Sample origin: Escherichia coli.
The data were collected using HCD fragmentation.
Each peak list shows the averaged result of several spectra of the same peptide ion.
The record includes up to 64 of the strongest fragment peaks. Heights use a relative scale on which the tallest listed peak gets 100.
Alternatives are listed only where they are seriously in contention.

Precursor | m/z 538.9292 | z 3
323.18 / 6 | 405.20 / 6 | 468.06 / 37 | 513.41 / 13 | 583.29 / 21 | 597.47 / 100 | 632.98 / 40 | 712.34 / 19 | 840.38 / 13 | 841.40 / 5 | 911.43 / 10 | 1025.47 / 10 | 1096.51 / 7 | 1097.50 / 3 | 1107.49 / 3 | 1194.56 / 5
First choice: VNHAPANAQEHEAAR
Estimated confidence: 0.90
Other contenders: none found
Modified residues: none
Elemental formula: C66H103N25O23
Calculated monoisotopic mass: 1613.7659 Da
Share of listed intensity explained: 30%
Labelled peaks:
323.18 a3+
583.29 y5+
712.34 y6+
840.38 y7+
911.43 y8+
1025.47 y9+
1096.51 y10+
1097.50 y10+ iso1